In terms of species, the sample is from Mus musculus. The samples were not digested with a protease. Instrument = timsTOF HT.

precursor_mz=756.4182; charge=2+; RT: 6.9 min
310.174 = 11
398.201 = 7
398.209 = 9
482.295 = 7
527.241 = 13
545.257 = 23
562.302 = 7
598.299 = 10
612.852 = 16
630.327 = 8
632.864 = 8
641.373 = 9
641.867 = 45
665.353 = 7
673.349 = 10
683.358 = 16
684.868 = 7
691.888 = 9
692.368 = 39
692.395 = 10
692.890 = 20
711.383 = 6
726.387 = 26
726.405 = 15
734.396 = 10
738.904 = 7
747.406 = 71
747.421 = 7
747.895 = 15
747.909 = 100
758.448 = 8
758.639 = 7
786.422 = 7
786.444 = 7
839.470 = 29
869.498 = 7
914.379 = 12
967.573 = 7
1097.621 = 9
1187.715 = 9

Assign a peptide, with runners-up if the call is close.
ETGKEKLPRYYK
Confidence in the match: 99%

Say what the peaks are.
747.909 (p-18^2 isotope), 747.406 (p-18^2), 839.470 (y6), 726.387 (y5), 545.257 (b5), 683.358 (b11^2), 612.852 (y9^2), 747.895 (p-17^2), 527.241 (b5-18), 310.174 (y2), 692.395 (y11^2 isotope), 673.349 (b6), 641.373 (y10^2), 691.888 (y11^2), 632.864 (y10-17^2), 967.573 (y7), 786.444 (b7), 398.201 (b4-18)

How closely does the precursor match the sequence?
The theoretical m/z is 756.4145, which gives an error of +4.9 ppm.

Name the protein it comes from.
Small ribosomal subunit protein uS17 (Rps11, P62281), residues 27 to 38.

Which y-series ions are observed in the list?
y2, y5, y6, y7, y9, y10 and y11.